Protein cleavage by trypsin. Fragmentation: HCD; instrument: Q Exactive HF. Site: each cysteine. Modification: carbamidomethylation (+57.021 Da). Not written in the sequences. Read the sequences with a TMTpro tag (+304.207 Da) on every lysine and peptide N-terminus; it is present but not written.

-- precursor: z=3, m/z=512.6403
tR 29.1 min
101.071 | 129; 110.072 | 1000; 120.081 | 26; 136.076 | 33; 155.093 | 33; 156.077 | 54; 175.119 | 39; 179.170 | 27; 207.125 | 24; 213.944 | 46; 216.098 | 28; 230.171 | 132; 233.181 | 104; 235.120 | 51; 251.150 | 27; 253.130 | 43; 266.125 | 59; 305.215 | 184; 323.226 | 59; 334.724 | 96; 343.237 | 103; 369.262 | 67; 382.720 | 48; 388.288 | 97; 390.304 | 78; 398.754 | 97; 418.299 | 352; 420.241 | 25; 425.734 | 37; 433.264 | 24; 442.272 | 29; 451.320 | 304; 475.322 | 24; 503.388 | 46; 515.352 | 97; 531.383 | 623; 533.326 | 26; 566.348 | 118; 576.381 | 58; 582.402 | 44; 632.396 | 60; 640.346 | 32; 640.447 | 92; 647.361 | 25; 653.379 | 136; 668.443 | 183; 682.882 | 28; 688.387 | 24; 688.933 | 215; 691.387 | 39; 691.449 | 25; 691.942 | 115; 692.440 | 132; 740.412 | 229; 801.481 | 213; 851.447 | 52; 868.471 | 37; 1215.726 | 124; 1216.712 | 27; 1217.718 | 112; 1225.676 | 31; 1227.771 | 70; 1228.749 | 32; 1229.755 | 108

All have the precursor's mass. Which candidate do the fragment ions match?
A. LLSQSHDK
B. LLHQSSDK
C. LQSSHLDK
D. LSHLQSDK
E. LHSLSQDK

B, that is, LLHQSSDK.

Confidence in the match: 0.99
Peak identities: y1 = 451.320; y2 = 566.348; y3 = 653.379; y4 = 740.412; y5 = 868.471; b1 = 418.299; b2 = 531.383; b3 = 668.443; b3^2+ = 334.724; b4^2+ = 398.754; b5^2+ = 442.272; y5-17 = 851.447; y5-18^2+ = 425.734; b5-18^2+ = 433.264; a1 = 390.304; a2 = 503.388; a3 = 640.447; internal QS = 216.098; internal LH = 251.150; internal HQ = 266.125; imm Q = 101.071; imm H = 110.072; intact tag = 305.215